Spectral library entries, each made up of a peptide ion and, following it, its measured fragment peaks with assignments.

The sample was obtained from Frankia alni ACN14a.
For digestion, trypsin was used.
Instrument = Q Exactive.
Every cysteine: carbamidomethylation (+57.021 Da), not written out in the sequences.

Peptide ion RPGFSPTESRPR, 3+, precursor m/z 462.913
102.055 4 immonium E
112.087 14 immonium R-17
115.087 4
136.076 33
138.055 5
149.045 8
155.081 4
157.109 15 y1-18
167.056 9
175.119 20 y1
223.063 2
225.042 2
233.091 2
251.104 7
254.162 2 b2
258.156 59 y4^2+
259.154 5
272.172 10 y2
279.097 8
304.161 7
314.668 4
323.175 58
341.018 14
342.017 4
355.070 7
359.029 100
380.690 6
410.876 2 y11^3+
411.208 4
413.215 5 y7-17^2+
421.726 5 y7^2+
429.089 34
443.229 12
445.117 4
448.236 5
451.235 8
453.217 5
453.706 7
456.909 18 parent-18^3+
457.239 48 parent-17^3+
458.250 8 b4
489.238 4
498.281 8 y4-17
499.277 7
517.289 4 a5
527.272 5 b5-18
528.261 5 b5-17
542.268 4
545.282 20 b5
558.281 4 b10^2+
567.288 8 y10^2+
602.325 2
606.805 5 b11^2+
607.307 7 y11-17^2+
615.814 43 y11^2+
627.322 10 y5-17
628.320 10
664.339 6
705.358 2
728.366 6 y6-17
743.342 11
767.329 7
844.434 5 a8
872.426 10 b8
P(correct): 0.99

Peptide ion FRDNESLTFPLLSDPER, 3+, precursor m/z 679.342
155.081 5
169.133 5
173.129 6
175.119 22 y1
183.149 36 int PL-28
197.129 6 int LT-18
207.112 5
211.144 25 int PL
215.138 3 int LT
221.128 4
234.124 3
249.160 12
262.118 4
284.160 4
324.228 4 int PLL
331.219 3
375.162 3 b6^2+
384.189 6 y3-17
401.215 100 y3
459.712 6
463.751 19 y8^2+
473.226 6 b8-18^2+
473.721 4 b8-17^2+
482.230 5 b8^2+
516.240 9 y4
526.287 7 int PLLSD
532.761 5
533.257 7
533.770 5
546.757 3 b9-18^2+
547.256 4 b9-17^2+
603.273 36 y5
610.332 3
662.290 9 b5
684.306 5
716.358 56 y6
718.353 3
731.307 7 b6-18
749.322 16 b6
769.408 4
829.443 25 y7
832.361 3
834.410 7 a7
862.407 14 b7
907.443 4
908.484 3 y8-18
918.423 13
926.495 92 y8
929.473 3
935.461 9 a8
945.443 44 b8-18
963.455 31 b8
979.419 3
1038.505 4
1065.496 7
1066.497 9
1067.516 4
1073.562 9 y9
1082.527 28 a9
1092.507 5 b9-18
1110.522 34 b9
1174.606 4 y10
1292.658 3 a11
1320.665 5 b11
P(correct): 0.99

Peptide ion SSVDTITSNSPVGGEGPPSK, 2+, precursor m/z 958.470
175.071 8 b2
175.119 12
187.108 4 int SV
187.145 4 int TI-28
215.102 4 int VD
215.138 7 int TI
217.082 13 int DT
256.128 14 b3-18
284.161 3 int SPV
285.134 3
298.138 7 int VDT-18
300.155 5
302.134 4 int SVD
312.155 11 int DTI-18
316.150 4 int VDT
330.167 4 int DTI
331.198 12 y3
339.166 3 int GPPS
385.168 4
389.164 16 b4
428.251 40 y4
454.191 20
457.229 4
472.204 29 b5-18
480.244 3
485.272 64 y5
490.213 27 b5
540.268 8
557.293 9
558.280 3
567.277 13
585.286 22 b6-18
603.294 9 b6
614.310 10 y6
668.323 8
671.334 14 y7
686.333 4 b7-18
704.343 11 b7
716.878 4
728.357 40 y8
765.399 4
827.416 3 y9
906.458 3 y10-18
924.479 77 y10
949.968 3
950.444 7
993.487 5 y11-18
1011.513 41 y11
1108.528 9 y12-17
1125.554 30 y12
1194.573 3 y13-18
1195.558 10 y13-17
1212.585 62 y13
1277.622 4
1293.765 3
1294.781 17
1295.649 11
1296.596 18 y14-17
1313.634 100 y14
1348.638 4
1409.692 3 y15-17
1426.709 20 y15
1428.705 3
1527.760 9 y16
P(correct): 0.99

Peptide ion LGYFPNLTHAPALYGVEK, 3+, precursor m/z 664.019
137.080 18
143.118 15 a2
147.113 15 y1
159.092 12
169.097 12 int AP
171.113 30 b2
175.086 12
175.119 34
183.150 11
185.128 8 int AL
185.165 17
187.145 11 int LT-28
193.097 11 int GY-28
197.128 9 int LT-18
201.123 8
212.103 34 int PN
213.160 11
215.139 11 int LT
221.092 10 int GY
240.133 9 int APA
258.145 25 y2-18
276.156 21 y2
283.144 45 int YF-28
289.154 10 y5-18^2+
311.138 12 int YF
325.187 21 int PNL
334.177 45 b3
370.696 19
408.224 8
426.234 10 int PNLT
432.246 22 y4
453.248 13
464.260 10
520.250 11
549.270 24 b10-17^2+
554.304 11
563.293 15 int PNLTH
595.308 21 y5
606.783 18
634.331 32 int PNLTHA
636.294 17
670.332 11
706.881 11 y13^2+
708.392 13 y6
741.403 12
746.898 10 y14-17^2+
755.407 100 y14^2+
774.412 9
802.431 11
807.311 16
809.391 9
828.943 26 y15^2+
829.444 31 y15^2+ 13C
839.471 9
864.401 15
876.484 88 y8
915.506 10
938.990 15 y17^2+
939.483 22
947.522 41 y9
973.500 9
1084.578 39 y10
1185.629 26 y11
1509.808 11 y14
P(correct): 0.99

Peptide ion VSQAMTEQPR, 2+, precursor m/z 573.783
84.045 18 immonium E-18
86.097 6
101.072 66 immonium Q
104.053 6 immonium M
105.066 6
110.072 28
112.087 5 immonium R-17
120.081 11
129.102 14
136.076 4
149.024 26
158.093 5 y1-17
159.113 15 a2
169.097 4 b2-18
172.108 5 int QA-28
175.119 57 y1
183.078 4
187.108 13 b2
200.103 6 int QA
216.098 23 int SQ
255.146 13 y2-17
272.172 27 y2
287.135 19 int SQA
297.158 15 b3-18
314.185 15
315.169 6 b3
359.241 25
386.204 13 b4
400.231 24 y3
444.296 18
463.222 4
471.727 41 y8-18^2+
502.598 6
529.277 19 y4
555.329 27
555.783 4
556.321 19
564.290 5
630.322 60 y5
761.361 78 y6
832.399 100 y7
943.442 11
960.457 13 y8
1047.498 15 y9
P(correct): 0.99